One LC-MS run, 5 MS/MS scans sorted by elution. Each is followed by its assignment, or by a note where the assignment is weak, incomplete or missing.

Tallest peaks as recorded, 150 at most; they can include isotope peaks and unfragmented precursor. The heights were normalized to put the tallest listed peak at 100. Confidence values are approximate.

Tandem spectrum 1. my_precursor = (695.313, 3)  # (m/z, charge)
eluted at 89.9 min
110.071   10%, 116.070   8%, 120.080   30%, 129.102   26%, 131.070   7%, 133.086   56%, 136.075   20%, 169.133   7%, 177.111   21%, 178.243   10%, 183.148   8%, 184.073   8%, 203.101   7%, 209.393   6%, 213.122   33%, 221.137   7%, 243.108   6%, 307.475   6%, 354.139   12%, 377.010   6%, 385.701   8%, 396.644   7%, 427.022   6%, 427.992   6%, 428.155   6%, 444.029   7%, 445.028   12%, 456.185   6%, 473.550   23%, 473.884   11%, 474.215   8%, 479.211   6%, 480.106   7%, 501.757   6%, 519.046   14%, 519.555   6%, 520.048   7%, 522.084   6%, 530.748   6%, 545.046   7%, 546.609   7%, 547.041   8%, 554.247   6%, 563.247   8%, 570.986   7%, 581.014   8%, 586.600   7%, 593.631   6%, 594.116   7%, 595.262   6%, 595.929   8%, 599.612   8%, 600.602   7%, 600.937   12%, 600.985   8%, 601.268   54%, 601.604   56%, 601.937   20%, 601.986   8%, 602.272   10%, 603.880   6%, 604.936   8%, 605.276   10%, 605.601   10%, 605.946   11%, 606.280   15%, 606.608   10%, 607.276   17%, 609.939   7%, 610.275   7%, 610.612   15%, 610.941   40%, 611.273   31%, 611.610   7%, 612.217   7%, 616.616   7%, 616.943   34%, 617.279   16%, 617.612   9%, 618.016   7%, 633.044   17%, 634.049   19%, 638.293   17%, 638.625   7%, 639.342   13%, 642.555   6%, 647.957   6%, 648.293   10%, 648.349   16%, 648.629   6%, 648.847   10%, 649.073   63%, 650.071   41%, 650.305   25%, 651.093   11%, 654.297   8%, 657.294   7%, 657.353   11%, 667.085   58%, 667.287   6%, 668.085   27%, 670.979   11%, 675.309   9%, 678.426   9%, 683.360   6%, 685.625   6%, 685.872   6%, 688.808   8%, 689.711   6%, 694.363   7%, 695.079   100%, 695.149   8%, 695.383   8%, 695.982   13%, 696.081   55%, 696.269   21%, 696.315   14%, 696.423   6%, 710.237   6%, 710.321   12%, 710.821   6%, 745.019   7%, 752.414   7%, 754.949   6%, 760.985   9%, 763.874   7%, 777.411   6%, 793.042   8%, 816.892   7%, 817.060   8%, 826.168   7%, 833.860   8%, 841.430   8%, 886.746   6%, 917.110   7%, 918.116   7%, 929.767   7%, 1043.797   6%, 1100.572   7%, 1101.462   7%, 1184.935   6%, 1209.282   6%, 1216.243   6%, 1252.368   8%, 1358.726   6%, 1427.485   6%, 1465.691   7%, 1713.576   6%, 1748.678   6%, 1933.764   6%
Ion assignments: no ion series assigned
Assignment: none found
Measured neutral mass: 2082.917 Da

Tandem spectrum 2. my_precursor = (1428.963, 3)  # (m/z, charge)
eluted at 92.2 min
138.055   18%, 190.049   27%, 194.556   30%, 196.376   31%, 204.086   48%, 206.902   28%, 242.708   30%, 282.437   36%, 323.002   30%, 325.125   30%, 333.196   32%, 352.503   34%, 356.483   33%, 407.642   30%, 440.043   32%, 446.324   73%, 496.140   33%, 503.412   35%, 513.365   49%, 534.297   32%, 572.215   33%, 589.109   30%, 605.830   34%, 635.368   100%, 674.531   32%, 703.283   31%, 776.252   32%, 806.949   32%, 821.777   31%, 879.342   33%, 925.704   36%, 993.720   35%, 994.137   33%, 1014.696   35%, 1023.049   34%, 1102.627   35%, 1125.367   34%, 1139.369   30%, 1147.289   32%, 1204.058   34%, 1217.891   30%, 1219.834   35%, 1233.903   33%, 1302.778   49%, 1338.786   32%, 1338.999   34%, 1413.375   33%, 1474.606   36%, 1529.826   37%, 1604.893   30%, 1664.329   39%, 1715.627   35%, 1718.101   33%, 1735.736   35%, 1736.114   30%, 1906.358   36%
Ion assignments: no ion series assigned
Assignment: none found
Measured neutral mass: 4283.867 Da

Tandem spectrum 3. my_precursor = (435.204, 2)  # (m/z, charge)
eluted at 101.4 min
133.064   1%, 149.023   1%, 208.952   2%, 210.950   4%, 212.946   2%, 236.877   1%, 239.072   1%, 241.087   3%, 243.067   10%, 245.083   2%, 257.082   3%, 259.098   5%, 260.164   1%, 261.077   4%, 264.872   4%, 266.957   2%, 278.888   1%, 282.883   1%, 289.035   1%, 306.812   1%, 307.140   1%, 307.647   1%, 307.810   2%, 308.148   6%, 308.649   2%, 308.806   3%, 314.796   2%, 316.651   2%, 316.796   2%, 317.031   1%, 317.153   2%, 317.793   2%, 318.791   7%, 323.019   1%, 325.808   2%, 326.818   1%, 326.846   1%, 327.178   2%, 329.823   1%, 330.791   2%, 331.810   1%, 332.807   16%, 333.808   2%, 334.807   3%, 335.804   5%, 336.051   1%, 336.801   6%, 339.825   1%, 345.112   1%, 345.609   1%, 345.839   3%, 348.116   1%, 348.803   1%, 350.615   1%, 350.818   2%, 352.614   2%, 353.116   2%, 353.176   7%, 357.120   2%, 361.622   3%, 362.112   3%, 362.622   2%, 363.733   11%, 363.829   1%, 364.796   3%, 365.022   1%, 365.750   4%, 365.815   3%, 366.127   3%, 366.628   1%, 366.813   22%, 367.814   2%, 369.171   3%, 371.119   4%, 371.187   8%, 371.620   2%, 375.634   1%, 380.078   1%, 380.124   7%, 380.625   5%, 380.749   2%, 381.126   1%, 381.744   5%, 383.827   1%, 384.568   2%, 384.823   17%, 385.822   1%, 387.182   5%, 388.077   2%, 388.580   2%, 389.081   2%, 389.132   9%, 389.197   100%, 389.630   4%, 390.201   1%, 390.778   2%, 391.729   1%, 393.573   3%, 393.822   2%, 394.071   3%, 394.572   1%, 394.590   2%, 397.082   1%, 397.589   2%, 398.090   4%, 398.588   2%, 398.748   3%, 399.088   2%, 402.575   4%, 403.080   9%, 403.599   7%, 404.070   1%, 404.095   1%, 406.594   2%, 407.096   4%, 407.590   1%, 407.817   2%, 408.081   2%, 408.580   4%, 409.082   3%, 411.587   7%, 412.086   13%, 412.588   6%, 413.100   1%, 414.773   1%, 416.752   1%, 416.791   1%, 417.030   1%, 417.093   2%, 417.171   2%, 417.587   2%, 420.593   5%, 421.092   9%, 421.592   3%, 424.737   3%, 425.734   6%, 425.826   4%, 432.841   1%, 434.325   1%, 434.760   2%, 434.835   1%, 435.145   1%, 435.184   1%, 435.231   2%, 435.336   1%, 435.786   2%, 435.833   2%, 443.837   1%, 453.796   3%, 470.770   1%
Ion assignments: no ion series assigned
Assignment: no reliable match
Measured neutral mass: 868.393 Da

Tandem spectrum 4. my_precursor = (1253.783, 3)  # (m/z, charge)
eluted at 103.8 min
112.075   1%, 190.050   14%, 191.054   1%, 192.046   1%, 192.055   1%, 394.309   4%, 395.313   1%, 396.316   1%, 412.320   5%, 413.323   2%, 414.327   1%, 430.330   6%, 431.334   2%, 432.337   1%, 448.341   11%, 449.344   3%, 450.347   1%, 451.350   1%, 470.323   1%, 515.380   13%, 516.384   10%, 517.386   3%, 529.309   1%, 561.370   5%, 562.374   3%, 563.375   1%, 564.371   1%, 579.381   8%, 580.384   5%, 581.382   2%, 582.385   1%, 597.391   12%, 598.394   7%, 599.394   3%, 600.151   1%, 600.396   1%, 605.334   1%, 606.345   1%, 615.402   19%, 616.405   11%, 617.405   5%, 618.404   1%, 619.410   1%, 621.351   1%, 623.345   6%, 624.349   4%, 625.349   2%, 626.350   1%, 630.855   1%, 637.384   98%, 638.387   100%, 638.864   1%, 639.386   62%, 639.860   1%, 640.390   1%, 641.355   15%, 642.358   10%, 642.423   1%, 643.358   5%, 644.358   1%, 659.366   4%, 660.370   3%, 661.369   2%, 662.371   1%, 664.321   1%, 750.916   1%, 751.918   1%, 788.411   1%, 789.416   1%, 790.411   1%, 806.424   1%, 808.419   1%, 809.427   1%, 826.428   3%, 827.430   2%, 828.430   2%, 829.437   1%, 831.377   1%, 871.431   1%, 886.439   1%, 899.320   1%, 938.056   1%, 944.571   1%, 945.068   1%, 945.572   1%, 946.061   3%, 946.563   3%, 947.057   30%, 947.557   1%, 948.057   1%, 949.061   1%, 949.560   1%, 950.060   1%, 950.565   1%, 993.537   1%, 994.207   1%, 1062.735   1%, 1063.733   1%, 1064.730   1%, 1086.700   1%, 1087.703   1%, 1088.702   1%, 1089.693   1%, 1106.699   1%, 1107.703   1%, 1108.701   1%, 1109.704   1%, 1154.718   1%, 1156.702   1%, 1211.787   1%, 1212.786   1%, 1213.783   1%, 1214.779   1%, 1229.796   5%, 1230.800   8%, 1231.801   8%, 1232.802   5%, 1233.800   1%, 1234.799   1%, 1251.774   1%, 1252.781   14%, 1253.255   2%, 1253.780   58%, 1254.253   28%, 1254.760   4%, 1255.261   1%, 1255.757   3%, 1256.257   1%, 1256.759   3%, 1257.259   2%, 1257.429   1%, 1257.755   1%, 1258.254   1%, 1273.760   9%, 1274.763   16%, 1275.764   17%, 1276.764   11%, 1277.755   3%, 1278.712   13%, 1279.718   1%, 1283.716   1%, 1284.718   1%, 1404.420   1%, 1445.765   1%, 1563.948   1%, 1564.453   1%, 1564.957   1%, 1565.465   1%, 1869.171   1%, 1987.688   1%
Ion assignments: no ion series assigned
Assignment: no peptide assigned
Measured neutral mass: 3758.327 Da

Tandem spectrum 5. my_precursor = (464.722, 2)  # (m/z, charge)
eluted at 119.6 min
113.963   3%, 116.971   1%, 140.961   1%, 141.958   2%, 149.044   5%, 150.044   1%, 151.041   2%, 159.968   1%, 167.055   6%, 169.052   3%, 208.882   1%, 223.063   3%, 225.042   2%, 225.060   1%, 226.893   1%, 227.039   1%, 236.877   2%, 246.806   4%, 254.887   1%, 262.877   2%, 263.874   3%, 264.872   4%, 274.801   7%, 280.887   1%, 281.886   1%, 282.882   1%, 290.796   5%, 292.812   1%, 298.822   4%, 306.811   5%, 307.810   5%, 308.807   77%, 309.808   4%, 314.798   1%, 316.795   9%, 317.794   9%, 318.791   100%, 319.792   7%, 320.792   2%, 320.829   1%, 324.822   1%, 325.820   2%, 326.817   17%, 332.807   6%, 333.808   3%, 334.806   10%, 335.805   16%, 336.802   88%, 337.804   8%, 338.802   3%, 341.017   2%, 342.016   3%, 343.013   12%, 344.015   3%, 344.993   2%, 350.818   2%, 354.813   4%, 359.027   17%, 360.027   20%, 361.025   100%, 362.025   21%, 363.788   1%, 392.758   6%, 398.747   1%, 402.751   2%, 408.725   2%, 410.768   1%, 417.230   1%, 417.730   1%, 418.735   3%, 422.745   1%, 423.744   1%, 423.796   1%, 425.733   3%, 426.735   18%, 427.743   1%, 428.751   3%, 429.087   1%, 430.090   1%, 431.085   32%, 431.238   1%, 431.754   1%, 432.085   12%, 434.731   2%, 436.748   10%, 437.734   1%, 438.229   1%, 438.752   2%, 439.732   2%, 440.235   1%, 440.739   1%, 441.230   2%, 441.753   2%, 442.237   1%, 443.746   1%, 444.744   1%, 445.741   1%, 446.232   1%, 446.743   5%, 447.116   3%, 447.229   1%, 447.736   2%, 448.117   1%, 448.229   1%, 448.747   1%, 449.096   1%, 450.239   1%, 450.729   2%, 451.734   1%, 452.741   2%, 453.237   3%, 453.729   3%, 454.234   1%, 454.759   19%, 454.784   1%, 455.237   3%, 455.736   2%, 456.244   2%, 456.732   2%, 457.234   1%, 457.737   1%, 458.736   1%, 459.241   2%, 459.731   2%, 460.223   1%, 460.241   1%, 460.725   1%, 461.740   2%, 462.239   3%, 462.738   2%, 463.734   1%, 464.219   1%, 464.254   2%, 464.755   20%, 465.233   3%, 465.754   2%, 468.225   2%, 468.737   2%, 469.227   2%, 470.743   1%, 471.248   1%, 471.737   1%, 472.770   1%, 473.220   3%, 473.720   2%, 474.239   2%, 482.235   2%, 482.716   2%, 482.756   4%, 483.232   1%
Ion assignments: no ion series assigned
Assignment: no reliable match
Measured neutral mass: 927.429 Da

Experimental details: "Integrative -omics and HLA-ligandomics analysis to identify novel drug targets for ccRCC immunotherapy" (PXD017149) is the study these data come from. This one is from Homo sapiens. Recorded for this sample: material: tumor tissue; clinical group: clear cell renal cell carcinoma; extract: HLA class II peptides (Tü39 and L243 immunoprecipitation). No protease was added before measurement. Peptides were fragmented with HCD and the spectra were recorded on LTQ Orbitrap.